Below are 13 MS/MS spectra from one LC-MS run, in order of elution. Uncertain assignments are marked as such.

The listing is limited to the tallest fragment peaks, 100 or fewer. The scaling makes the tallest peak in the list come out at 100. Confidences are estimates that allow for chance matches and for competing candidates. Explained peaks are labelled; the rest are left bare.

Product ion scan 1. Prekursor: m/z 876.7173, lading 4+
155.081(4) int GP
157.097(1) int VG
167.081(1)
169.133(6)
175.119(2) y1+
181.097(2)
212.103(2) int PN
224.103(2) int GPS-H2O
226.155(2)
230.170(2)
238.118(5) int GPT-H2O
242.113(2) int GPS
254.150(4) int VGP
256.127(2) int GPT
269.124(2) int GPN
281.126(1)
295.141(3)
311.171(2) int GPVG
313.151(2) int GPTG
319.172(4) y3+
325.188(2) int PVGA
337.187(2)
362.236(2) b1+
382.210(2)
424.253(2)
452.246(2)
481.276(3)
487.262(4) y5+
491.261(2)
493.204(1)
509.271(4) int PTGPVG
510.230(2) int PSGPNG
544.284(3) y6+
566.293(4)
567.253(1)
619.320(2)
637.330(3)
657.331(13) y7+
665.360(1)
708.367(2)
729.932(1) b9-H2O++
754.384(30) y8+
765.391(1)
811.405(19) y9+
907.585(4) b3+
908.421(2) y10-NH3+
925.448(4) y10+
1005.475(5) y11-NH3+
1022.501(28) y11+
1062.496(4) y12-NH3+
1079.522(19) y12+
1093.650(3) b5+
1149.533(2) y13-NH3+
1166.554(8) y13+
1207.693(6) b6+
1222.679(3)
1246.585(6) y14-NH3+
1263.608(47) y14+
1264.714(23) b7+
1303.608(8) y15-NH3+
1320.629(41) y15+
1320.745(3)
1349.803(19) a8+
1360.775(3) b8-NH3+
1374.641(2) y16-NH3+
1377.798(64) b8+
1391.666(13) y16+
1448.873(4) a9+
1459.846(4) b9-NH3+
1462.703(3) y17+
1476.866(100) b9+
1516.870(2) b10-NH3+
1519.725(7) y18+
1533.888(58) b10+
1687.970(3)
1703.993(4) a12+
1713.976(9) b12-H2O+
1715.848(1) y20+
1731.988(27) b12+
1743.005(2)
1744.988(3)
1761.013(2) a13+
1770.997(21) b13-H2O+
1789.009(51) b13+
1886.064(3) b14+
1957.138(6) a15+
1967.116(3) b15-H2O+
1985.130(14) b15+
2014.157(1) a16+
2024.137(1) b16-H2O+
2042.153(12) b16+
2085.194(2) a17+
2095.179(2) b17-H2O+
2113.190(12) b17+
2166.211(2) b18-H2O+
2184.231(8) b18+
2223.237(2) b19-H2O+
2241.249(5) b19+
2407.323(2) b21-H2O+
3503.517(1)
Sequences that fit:
1. (+304.21)-GP(+15.99)K(+304.21)GENGIVGPTGPVGAAGPSGPNGPP(+15.99)GPAGSR - fairly high
Chemical formula: C138[13C]14H245N41[15N]4O49
Theoretical neutral mass: 3502.8414 Da
Precursor mass error: -0.4 ppm
Bonds covered: 27 of 32
Protein's organism: Rattus norvegicus

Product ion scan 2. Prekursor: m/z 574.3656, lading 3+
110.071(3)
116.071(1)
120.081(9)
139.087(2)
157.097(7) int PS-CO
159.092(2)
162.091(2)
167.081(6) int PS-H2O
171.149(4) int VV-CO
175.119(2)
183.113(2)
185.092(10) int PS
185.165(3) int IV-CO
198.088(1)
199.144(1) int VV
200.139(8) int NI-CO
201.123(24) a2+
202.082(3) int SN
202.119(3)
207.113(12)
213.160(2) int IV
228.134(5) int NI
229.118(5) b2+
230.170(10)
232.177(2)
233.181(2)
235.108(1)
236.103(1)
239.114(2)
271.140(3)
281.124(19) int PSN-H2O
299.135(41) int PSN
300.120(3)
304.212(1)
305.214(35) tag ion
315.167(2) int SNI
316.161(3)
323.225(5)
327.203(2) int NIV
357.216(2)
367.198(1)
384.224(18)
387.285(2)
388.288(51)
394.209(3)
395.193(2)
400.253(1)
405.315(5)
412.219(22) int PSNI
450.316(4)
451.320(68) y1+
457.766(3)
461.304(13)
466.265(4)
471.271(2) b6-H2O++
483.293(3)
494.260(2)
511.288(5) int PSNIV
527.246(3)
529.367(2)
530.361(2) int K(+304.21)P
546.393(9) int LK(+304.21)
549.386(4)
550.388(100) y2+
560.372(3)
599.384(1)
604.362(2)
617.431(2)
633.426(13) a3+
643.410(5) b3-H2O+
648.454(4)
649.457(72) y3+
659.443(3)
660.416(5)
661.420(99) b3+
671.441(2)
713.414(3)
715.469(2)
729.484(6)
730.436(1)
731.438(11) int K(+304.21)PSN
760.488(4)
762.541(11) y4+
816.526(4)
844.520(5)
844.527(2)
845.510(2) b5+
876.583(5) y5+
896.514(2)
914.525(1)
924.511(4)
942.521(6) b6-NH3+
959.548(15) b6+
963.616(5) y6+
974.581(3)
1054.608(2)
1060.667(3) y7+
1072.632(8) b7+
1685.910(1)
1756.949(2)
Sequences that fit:
1. DLK(+304.21)PSNIVVK(+304.21) - high
Chemical formula: C66[13C]14H139N15[15N]4O21
Theoretical neutral mass: 1720.0744 Da
Precursor mass error: +0.3 ppm
Bonds covered: 8 of 9

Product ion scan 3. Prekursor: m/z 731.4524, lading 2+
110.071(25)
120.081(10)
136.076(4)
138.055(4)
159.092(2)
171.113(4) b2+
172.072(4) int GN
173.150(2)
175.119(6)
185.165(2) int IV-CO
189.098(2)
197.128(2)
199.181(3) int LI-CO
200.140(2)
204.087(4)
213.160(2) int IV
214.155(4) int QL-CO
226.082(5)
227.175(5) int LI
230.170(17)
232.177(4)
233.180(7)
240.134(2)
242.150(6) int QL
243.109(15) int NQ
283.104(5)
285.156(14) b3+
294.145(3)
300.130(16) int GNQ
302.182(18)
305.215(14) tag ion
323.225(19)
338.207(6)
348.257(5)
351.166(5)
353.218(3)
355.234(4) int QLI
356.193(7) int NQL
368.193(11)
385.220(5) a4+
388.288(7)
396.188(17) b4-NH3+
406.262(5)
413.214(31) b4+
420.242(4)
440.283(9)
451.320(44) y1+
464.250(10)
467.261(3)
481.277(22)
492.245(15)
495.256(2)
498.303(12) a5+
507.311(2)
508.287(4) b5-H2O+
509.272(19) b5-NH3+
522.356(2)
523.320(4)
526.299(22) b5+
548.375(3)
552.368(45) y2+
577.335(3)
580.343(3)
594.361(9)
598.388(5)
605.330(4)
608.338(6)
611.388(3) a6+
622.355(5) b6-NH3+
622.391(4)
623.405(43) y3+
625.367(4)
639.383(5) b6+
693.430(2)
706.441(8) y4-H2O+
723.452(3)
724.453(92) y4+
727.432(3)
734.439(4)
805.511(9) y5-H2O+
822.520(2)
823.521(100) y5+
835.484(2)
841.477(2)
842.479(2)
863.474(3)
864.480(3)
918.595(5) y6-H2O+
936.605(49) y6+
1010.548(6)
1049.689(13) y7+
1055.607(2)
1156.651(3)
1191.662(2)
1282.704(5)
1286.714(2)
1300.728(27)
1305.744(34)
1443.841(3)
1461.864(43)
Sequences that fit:
1. LGNQLIVTATK(+304.21) - high
Chemical formula: C59[13C]7H117N15[15N]2O19
Theoretical neutral mass: 1460.8887 Da
Precursor mass error: +1.0 ppm
Bonds covered: 9 of 10
Protein's organism: Rattus norvegicus

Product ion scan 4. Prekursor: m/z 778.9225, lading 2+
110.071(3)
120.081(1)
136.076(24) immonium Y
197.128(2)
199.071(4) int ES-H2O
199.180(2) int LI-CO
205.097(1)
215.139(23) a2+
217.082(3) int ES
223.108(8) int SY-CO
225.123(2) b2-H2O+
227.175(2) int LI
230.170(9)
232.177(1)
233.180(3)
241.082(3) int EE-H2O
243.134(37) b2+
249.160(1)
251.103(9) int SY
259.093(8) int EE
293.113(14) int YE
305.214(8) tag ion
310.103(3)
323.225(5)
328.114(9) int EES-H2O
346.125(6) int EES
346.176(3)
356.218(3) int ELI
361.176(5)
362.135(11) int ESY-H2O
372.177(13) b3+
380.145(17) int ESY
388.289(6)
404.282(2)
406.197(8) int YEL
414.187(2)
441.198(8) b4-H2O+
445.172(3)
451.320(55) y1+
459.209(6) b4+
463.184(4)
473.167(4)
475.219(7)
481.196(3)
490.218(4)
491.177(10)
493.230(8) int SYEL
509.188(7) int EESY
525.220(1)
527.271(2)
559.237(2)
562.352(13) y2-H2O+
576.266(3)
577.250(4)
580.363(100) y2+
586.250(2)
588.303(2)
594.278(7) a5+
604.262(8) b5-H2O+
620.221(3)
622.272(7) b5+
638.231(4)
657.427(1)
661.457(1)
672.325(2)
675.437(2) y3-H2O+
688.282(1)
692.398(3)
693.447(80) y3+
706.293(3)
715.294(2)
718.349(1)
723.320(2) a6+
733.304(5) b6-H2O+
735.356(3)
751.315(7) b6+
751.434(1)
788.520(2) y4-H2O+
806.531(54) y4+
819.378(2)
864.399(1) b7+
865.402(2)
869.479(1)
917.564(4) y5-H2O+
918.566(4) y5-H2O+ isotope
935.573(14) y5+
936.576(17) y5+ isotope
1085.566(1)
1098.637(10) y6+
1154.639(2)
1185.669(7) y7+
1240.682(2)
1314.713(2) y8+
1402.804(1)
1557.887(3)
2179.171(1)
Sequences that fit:
1. LEESYELIEK(+304.21) - high
Chemical formula: C64[13C]7H114N12[15N]2O24
Theoretical neutral mass: 1555.8306 Da
Precursor mass error: -0.1 ppm
Bonds covered: 8 of 9
Protein's organism: Rattus norvegicus

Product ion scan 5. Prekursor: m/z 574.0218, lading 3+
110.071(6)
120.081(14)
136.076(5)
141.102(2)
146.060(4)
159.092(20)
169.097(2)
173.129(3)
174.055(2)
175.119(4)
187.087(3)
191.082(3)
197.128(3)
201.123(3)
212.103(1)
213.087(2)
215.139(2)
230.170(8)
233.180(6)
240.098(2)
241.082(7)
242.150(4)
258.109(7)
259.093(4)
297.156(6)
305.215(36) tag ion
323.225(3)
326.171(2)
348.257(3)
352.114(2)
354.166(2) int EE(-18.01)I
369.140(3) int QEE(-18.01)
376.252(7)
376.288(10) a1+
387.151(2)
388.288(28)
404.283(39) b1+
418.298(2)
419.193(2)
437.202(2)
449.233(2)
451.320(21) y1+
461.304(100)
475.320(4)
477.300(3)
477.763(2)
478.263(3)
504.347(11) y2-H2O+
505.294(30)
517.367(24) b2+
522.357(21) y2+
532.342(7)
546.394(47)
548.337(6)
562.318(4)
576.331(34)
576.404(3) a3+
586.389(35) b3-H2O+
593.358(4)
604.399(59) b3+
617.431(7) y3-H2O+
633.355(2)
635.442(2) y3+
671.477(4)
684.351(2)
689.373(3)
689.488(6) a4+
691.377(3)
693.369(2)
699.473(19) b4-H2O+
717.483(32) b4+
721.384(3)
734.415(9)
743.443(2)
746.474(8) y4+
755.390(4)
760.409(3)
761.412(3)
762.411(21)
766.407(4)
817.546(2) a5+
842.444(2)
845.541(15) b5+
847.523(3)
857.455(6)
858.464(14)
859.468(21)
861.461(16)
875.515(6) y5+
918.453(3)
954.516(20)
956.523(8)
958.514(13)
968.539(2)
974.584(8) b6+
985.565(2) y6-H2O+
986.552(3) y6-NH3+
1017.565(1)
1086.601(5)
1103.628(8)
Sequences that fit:
1. (+304.21)-VLSLQEE(-18.01)IAK(+304.21) - low

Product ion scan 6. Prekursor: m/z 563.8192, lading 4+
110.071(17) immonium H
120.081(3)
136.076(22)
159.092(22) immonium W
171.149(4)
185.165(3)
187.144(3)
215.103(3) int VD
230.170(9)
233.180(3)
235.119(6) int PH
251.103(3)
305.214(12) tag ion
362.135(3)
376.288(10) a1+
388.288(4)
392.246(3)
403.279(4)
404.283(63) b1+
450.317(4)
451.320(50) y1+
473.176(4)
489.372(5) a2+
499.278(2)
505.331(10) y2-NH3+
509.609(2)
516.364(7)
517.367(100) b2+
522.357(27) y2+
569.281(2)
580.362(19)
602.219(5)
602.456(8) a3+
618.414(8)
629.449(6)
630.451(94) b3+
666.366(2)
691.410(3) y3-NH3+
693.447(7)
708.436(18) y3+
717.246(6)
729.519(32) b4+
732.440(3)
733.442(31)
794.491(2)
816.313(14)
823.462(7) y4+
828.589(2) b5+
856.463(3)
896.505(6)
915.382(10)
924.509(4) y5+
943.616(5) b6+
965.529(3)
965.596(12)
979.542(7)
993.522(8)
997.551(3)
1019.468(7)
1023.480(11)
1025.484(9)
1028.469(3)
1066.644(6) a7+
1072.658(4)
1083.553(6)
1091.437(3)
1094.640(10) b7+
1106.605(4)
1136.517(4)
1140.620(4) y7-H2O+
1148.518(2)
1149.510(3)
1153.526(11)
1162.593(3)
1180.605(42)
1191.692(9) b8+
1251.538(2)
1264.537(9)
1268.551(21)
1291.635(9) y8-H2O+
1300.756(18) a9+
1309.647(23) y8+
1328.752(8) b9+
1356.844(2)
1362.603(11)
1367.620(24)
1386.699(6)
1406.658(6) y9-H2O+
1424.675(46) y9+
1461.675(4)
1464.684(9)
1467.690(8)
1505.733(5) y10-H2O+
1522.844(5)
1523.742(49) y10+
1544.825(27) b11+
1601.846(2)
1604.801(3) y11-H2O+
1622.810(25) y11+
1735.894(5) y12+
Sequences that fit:
1. (+304.21)-VLLVVDEPHTDWAK(+304.21) and a sodium ion in place of a proton (+21.982 Da), position not fixed by the fragments - fairly high
Protein's organism: Rattus norvegicus

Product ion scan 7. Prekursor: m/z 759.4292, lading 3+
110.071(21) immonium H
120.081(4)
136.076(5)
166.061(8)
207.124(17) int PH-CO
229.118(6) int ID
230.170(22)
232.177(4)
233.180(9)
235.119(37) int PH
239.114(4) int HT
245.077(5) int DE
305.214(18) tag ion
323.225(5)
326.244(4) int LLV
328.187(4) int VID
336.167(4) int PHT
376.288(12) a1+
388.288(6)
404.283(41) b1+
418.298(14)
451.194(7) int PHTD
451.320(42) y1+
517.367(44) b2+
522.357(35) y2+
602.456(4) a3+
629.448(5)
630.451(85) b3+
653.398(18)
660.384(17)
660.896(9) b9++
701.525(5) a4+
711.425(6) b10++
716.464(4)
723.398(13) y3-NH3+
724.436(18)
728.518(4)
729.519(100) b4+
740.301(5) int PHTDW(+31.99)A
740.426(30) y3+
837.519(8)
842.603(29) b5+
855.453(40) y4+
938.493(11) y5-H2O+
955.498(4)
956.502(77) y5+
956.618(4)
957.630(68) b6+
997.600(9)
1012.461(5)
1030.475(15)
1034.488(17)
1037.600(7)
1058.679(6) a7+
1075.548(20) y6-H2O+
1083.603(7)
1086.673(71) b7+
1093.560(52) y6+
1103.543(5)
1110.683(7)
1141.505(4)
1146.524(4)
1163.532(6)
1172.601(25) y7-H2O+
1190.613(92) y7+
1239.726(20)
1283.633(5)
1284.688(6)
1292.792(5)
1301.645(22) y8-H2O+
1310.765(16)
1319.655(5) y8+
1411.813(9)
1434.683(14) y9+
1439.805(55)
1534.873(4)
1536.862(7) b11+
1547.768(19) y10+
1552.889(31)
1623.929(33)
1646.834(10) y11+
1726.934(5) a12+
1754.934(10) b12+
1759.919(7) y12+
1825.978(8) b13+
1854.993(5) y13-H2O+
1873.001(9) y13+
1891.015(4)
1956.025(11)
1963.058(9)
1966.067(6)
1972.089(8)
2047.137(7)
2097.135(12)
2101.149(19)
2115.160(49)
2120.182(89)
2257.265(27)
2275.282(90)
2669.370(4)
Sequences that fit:
1. (+304.21)-VLLVIDEPHTDW(+31.99)AK(+304.21) - fairly high
Chemical formula: C92[13C]14H168N20[15N]4O30
Theoretical neutral mass: 2275.2709 Da
Precursor mass error: -2.3 ppm
Bonds covered: 13 of 13
Protein's organism: Rattus norvegicus

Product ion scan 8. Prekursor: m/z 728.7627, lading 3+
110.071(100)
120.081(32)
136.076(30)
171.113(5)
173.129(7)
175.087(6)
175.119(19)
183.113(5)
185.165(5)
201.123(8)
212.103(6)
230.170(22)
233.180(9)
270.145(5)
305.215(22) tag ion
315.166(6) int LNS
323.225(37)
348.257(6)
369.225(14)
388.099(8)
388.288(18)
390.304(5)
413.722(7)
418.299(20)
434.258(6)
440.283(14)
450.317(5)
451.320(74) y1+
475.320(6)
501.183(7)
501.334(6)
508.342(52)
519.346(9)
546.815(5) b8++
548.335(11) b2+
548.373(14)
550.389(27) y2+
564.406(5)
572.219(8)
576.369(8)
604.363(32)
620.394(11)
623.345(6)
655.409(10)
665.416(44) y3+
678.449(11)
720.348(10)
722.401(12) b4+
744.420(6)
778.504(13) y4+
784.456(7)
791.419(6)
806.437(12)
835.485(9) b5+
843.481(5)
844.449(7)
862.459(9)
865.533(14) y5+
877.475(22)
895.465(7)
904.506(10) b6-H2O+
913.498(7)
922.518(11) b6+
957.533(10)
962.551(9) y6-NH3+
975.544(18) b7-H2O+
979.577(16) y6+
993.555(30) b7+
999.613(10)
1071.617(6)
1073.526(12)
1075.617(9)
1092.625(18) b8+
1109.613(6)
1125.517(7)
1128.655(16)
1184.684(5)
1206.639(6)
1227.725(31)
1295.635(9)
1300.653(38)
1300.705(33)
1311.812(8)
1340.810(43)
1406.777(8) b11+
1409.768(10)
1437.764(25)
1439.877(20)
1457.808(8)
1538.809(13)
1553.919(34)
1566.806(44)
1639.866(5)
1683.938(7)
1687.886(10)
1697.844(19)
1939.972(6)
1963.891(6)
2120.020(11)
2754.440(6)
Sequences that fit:
1. K(+304.21)DSSLSAVLNSIDVK(+304.21) - high
Chemical formula: C83[13C]14H168N20[15N]4O31
Theoretical neutral mass: 2183.2658 Da
Precursor mass error: +0.2 ppm
Bonds covered: 12 of 14

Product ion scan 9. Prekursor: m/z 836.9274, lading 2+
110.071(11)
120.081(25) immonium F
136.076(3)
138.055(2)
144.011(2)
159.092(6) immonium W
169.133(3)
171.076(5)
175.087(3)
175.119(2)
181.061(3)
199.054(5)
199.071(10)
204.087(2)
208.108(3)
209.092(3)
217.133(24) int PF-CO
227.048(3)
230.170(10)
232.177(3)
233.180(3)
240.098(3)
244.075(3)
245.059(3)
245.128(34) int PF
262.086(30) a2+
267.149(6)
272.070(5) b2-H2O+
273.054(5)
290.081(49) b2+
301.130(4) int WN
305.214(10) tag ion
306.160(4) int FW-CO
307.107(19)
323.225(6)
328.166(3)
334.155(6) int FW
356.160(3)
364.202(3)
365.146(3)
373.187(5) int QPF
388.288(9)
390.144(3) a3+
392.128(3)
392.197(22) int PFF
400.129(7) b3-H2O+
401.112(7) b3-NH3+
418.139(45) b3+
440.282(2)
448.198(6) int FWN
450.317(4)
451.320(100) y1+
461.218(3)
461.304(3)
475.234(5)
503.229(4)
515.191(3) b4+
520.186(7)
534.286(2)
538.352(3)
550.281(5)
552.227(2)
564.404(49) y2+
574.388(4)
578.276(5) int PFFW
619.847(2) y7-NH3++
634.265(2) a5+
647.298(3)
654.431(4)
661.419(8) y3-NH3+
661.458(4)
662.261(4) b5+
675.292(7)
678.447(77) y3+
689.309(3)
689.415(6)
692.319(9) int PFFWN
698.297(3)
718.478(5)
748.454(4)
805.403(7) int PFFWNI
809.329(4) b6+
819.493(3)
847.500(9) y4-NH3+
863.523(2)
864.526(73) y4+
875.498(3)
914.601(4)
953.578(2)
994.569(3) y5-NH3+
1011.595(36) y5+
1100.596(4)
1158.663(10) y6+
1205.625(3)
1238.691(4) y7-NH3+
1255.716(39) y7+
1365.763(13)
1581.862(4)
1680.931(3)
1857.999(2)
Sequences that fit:
1. C(+57.02)EQPFFWNIK(+304.21) - high
Chemical formula: C73[13C]7H114N16[15N]2O19S
Theoretical neutral mass: 1671.8404 Da
Precursor mass error: -0.1 ppm
Bonds covered: 8 of 9
Protein's organism: Rattus norvegicus

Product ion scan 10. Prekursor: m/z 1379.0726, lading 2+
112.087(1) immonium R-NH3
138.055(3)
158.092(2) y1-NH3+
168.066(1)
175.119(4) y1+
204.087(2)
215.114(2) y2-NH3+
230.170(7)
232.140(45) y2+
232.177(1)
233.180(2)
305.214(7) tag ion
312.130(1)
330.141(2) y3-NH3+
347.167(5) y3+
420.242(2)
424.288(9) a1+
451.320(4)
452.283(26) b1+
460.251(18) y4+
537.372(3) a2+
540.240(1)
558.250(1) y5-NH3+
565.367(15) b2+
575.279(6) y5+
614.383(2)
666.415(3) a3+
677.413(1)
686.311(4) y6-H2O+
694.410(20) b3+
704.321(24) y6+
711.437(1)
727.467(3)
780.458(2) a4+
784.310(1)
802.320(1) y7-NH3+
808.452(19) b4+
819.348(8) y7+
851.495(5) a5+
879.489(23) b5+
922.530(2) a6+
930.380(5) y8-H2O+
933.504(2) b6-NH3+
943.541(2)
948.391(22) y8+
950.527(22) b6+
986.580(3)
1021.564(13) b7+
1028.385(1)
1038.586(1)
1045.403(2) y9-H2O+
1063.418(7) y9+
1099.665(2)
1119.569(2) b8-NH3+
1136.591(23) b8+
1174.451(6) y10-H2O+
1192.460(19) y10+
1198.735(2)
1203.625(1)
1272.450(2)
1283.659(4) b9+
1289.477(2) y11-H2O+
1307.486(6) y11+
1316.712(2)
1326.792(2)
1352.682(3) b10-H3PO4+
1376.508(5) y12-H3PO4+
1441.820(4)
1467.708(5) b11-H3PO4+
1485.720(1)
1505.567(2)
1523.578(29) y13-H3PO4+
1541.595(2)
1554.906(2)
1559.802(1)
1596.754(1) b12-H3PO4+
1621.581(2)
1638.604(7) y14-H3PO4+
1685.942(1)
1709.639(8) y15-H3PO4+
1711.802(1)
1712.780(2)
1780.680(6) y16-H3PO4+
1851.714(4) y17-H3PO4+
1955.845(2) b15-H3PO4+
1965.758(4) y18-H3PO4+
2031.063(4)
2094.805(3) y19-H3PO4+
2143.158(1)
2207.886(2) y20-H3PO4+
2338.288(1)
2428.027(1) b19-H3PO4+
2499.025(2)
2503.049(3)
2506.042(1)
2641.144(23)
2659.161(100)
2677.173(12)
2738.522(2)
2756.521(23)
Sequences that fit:
1. (+304.21)-FLENAAADFS(+79.97)DEDEDEDIDGR - high
Chemical formula: C106[13C]7H167N26[15N]2O50P
Theoretical neutral mass: 2756.1299 Da
Precursor mass error: +0.3 ppm
Bonds covered: 20 of 20

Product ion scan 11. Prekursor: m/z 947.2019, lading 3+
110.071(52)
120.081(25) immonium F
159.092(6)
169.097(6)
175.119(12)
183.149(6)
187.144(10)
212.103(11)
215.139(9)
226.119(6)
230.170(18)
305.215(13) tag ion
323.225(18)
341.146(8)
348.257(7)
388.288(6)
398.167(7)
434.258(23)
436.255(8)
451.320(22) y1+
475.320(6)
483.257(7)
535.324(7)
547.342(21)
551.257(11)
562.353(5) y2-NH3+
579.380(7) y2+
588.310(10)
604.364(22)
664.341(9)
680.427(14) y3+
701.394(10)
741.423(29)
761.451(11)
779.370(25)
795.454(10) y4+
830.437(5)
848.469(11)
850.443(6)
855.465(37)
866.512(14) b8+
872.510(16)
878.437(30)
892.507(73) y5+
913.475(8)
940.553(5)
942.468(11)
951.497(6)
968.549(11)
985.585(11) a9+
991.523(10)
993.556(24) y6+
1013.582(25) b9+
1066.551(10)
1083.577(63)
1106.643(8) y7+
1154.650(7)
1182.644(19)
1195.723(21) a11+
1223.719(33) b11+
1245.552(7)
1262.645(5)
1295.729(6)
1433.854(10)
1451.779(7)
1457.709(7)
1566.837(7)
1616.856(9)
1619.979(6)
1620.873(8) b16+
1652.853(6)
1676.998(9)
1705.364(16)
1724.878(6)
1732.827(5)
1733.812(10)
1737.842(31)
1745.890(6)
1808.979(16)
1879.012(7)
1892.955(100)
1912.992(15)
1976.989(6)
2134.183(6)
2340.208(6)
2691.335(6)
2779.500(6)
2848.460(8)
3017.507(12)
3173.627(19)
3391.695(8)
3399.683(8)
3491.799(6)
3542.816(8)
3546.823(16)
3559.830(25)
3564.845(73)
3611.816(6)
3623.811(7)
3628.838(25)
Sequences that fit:
1. ERPISLGIFPLPAGDGLLTPDTQK(+304.21) - fairly high
Chemical formula: C123[13C]7H212N30[15N]2O38
Theoretical neutral mass: 2838.5816 Da
Precursor mass error: +0.8 ppm
Bonds covered: 11 of 23
Protein's organism: Rattus norvegicus

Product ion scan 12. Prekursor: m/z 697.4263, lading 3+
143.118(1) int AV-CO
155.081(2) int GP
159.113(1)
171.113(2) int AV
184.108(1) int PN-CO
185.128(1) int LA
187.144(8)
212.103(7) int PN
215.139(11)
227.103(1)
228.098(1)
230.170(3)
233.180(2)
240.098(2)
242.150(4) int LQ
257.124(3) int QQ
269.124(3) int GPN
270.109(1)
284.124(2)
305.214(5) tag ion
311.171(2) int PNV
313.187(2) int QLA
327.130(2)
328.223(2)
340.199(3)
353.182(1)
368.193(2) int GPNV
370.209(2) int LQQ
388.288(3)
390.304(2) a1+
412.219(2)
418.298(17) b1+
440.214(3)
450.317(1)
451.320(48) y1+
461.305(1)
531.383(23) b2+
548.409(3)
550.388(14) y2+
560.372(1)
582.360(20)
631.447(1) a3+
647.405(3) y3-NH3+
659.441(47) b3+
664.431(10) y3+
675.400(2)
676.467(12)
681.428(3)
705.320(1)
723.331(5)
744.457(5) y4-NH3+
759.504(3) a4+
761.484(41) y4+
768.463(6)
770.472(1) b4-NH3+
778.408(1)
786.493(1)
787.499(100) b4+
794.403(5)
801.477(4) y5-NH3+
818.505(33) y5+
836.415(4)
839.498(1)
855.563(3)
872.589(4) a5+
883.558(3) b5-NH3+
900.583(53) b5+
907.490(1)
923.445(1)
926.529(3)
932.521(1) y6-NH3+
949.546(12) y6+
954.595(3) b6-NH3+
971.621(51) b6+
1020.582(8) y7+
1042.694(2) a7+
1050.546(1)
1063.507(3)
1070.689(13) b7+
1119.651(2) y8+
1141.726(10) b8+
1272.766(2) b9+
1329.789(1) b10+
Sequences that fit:
1. (+304.21)-ILQQLAVAMGPNVK(+304.21) - high
Chemical formula: C82[13C]14H166N20[15N]4O24S
Theoretical neutral mass: 2089.2579 Da
Precursor mass error: -0.4 ppm
Bonds covered: 13 of 13
Protein's organism: Rattus norvegicus

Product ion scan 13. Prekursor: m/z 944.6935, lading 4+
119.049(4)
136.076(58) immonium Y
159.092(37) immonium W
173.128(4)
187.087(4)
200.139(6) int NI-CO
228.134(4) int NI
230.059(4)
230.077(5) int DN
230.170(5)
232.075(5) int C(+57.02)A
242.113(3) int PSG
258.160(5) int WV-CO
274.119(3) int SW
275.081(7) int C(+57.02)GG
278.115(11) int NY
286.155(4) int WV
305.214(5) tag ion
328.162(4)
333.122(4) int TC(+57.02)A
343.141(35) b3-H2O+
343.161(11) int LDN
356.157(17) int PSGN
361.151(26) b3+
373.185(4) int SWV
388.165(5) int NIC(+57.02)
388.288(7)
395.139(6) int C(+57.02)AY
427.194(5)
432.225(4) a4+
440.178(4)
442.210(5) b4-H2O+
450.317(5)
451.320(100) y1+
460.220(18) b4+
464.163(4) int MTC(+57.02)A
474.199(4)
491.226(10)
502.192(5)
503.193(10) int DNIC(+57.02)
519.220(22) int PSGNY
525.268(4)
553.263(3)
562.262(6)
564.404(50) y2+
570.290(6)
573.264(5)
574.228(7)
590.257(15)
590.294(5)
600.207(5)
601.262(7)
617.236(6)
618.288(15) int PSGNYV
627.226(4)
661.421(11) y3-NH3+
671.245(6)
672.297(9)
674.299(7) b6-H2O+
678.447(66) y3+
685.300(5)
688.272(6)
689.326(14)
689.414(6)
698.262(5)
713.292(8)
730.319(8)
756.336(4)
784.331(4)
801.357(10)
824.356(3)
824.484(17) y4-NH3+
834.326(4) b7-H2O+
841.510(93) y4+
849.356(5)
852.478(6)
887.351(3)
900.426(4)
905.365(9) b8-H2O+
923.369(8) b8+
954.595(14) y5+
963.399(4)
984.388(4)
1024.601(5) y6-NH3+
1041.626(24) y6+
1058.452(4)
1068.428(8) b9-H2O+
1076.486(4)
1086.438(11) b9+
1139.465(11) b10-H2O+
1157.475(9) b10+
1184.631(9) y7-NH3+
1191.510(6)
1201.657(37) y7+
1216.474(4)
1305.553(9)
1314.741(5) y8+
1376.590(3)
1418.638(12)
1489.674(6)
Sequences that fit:
1. SSWVMTC(+57.02)AYAPSGNYVAC(+57.02)GGLDNIC(+57.02)SIYNLK(+304.21) - fairly high
Chemical formula: C158[13C]7H252N40[15N]2O51S4
Theoretical neutral mass: 3774.7475 Da
Precursor mass error: -0.7 ppm
Bonds covered: 13 of 30

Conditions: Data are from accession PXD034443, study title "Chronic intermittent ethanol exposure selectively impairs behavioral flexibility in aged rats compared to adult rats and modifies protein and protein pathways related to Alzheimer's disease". The sample is from Rattus norvegicus. Conditions of this sample: material: hippocampus; time: young adult (8 weeks old at start); tmt mix: ethanol gavage and water gavage rats; fraction: 6. Proteins were cut into peptides with trypsin. Tandem mass spectra were obtained on Q Exactive HF.